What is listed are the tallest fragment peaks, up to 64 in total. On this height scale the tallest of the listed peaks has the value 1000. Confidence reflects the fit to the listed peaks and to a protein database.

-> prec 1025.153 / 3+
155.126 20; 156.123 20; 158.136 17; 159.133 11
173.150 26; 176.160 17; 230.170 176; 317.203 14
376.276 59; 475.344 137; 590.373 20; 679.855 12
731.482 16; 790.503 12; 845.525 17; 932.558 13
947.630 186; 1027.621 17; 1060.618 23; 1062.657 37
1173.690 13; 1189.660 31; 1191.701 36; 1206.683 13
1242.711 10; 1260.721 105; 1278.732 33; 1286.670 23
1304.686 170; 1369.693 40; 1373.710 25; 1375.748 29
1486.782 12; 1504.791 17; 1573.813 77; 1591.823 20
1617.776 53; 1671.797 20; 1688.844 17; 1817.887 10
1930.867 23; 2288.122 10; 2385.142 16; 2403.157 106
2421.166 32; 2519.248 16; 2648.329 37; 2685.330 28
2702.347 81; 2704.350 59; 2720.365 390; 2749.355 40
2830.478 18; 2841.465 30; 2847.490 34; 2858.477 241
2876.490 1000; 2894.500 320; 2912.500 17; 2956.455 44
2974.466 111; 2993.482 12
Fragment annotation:
ion	m/z
tag ion	230.170
b1+	317.203
y1+	376.276
y2+	475.344
y3+	590.373
y7++	679.855
b3+	731.482
b4+	845.525
b5+	932.558
y4+	947.630
b6+	1060.618
y5+	1062.657
y6-H2O+	1173.690
b7+	1189.660
y6+	1191.701
y7-H3PO4+	1260.721
b8-H2O+	1286.670
b8+	1304.686
b9-H3PO4+	1373.710
y8-H3PO4+	1375.748
y9-H3PO4+	1504.791
b11-H3PO4+	1617.776
y10-H3PO4+	1671.797
Interpretation: (tmt)-SGK(tmt)NSQEDS(ph)EDS(ph)EDK(tmt)DVK(tmt) (prob. 0.99)
Calculated monoisotopic mass: 3072.4349 Da; Intensity explained: 29%; Protein match: Nuclear ubiquitous casein and cyclin-dependent kinase substrate 1 (NUCKS1, Q9H1E3)

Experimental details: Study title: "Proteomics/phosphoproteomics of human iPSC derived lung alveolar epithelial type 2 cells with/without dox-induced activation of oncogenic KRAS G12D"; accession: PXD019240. The sample analysed here came from Homo sapiens. Conditions of this sample: strain: iPSC line with NKX2-1 GFP and SFTPC tdTomato reporters; material: iPSC-derived alveolar epithelial type 2 cells; genotype: doxycycline-inducible KRAS G12D in AAVS1; extract: phosphopeptide enrichment; tmt mix: doxycycline vs vehicle. Enzymatic digestion was performed using trypsin. The instrument in this experiment was Q Exactive HF-X. Peaks come from MaxQuant's processed lists, in which most multiply charged fragments are given as 1+.